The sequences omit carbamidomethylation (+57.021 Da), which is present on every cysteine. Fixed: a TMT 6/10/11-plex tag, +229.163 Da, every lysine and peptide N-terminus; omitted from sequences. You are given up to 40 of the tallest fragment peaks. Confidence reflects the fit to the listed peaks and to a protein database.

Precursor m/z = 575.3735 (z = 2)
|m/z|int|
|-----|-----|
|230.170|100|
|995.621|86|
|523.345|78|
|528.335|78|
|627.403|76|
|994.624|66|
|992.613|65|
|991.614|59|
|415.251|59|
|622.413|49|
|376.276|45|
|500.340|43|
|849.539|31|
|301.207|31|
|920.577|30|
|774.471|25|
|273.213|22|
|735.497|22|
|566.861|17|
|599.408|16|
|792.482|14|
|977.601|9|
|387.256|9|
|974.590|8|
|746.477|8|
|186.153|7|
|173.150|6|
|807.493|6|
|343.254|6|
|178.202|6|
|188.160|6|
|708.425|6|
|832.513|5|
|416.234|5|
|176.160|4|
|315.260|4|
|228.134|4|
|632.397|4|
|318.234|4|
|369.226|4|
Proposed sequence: LVGGAFK (confidence 0.45); LVGGFAK (confidence 0.30)
Two adjacent residues could be the other way round.
Assignments (best match): 376.276 [y(1) +K], 523.345 [y(2) +F], 708.425 [y(5) +GGA], 807.493 [y(6) +V], 343.254 [b(1) +L], 627.403 [b(5)], 774.471 [b(6) +F], 315.260 [a(1)], 599.408 [a(5)], 746.477 [a(6)], 566.861 [precursor-NH3++], 230.170 [intact tag]

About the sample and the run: The biological source of the sample is Mus musculus. The sample: run type: fraction series; material: liver; genotype: Hlcs floxed; time: 24 h fasted; tmt mix: eGFP-injected control and iCre-injected Hlcs liver knockout; fraction: 12. Peptides were produced with trypsin as the protease. Instrument: Orbitrap Fusion Lumos (fragmentation by HCD).